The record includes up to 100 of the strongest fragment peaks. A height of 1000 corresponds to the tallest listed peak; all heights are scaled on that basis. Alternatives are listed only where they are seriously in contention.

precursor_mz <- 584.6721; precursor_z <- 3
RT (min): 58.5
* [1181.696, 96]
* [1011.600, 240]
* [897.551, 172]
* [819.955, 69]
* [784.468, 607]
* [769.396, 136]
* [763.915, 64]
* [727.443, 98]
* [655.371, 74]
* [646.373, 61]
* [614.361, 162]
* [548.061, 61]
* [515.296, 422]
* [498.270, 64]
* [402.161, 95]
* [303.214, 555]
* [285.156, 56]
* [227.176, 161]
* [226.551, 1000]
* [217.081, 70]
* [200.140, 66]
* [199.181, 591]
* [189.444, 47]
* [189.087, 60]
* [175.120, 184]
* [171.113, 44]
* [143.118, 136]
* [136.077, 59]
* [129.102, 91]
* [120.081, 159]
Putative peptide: ILSEQGINIGIVPDKR 99%
Modified residues: none
Formula: C77H134N22O24
Matched intensity: 70%
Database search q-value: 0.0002
Order not fixed by the main ion series: S3-E4, G6-I7, P13-D14
Peak labels: GI-CO internal 143.118 | GI internal 171.113 | y1 175.120 | SE-CO internal 189.087 | a2 199.181 | SE internal 217.081 | b2 227.176 | GIN internal 285.156 | y2 303.214 | SEQG internal 402.161 | y4-NH3 498.270 | y4 515.296 | y5 614.361 | y12-H2O^2 646.373 | y12^2 655.371 | y6 727.443 | y7 784.468 | y15^2 819.955 | y8 897.551 | y9 1011.600 | y11 1181.696

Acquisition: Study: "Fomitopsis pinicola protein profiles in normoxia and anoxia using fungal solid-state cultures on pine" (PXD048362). The sample was prepared from Fomitopsis pinicola. The protease here was trypsin. Recorded on Orbitrap Exploris 480.